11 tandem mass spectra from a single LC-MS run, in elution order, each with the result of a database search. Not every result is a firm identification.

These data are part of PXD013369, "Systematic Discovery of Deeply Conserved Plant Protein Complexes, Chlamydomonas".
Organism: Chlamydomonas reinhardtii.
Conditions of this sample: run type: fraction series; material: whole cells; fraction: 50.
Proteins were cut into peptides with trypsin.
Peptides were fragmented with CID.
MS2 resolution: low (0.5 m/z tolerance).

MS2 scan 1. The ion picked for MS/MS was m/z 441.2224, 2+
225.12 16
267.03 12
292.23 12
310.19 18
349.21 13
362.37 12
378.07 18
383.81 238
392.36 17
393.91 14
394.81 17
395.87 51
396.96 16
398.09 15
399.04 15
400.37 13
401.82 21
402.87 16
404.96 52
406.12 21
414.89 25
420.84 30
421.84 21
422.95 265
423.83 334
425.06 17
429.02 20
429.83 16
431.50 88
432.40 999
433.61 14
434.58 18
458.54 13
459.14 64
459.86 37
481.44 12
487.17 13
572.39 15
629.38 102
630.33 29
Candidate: unidentified

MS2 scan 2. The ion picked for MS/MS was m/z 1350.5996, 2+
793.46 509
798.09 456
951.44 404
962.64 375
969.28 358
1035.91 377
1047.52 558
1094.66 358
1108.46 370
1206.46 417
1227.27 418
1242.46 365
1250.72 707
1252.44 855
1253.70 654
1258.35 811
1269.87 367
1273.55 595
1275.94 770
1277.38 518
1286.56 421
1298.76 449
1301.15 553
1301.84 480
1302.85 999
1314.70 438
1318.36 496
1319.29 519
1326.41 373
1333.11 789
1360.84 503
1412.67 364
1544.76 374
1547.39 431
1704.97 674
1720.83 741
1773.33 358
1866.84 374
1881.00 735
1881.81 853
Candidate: no confident match

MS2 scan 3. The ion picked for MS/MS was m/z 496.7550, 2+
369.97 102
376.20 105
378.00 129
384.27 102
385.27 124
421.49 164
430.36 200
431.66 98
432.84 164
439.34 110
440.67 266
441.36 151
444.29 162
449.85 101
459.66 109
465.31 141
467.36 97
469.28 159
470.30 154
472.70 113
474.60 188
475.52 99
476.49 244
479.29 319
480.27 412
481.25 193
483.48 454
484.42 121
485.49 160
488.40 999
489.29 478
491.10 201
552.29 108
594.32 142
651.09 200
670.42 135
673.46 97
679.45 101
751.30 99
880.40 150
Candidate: not identified

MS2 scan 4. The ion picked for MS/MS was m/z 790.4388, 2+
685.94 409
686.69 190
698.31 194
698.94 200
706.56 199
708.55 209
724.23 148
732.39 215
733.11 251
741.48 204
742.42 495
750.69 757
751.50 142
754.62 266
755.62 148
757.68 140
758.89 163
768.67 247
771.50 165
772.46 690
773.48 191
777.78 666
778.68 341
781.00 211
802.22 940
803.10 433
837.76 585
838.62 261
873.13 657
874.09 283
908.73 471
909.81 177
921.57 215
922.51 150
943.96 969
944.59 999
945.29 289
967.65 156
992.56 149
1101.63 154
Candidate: no confident match

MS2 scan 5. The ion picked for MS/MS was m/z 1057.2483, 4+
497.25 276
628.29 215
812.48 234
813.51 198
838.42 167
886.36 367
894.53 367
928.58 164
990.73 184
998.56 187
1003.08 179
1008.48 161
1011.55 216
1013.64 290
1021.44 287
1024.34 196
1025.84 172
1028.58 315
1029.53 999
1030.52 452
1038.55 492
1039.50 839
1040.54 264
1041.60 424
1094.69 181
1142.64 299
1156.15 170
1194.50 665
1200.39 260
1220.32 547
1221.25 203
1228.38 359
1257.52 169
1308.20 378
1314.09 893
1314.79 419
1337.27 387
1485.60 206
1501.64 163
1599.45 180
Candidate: not identified

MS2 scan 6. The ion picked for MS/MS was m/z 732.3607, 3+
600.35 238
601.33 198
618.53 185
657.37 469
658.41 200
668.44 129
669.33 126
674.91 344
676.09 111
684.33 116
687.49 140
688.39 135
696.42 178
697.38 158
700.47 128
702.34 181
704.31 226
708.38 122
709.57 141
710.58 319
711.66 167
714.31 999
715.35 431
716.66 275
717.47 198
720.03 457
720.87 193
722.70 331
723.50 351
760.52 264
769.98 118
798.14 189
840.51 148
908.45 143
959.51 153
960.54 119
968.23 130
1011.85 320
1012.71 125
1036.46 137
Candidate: no peptide assigned

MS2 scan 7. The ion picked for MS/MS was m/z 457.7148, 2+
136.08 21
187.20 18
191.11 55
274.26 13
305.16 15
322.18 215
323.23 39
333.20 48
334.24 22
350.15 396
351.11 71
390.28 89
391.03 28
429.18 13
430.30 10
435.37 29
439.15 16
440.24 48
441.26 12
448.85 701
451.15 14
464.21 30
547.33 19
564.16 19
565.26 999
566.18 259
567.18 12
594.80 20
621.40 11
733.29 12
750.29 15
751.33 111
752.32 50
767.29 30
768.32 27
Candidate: unknown

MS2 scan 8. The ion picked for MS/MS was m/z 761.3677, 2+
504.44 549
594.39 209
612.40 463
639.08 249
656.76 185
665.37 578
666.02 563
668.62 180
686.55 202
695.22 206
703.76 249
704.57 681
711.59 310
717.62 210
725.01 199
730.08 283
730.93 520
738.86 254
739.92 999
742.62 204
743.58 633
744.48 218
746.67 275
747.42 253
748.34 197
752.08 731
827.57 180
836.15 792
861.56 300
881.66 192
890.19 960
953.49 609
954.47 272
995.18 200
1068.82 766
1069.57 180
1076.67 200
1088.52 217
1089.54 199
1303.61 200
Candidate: no confident match

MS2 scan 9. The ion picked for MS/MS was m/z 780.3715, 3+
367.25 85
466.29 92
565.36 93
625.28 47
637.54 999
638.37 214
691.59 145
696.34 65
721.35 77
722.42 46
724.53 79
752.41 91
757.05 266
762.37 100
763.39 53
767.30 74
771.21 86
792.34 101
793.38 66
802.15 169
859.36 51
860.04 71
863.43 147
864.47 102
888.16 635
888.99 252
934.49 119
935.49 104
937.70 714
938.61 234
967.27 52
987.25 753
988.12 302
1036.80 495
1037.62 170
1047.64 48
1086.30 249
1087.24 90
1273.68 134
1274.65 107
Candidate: unidentified

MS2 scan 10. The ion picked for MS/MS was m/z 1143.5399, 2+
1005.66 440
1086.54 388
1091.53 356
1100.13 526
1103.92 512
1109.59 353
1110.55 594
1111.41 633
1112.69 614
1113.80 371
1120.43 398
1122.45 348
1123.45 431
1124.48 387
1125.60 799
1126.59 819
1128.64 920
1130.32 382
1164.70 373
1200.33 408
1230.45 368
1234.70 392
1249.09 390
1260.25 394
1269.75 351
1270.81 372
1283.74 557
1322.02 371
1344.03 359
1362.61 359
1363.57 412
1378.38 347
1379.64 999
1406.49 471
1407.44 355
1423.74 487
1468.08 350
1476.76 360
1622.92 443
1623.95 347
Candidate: unidentified

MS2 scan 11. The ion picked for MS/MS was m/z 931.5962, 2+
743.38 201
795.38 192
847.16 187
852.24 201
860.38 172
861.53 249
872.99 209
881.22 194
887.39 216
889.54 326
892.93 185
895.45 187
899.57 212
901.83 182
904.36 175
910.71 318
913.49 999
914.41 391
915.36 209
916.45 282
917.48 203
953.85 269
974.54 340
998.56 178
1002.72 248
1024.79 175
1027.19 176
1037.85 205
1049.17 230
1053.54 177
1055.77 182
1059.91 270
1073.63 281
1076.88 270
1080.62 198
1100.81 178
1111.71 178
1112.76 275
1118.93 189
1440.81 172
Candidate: unassigned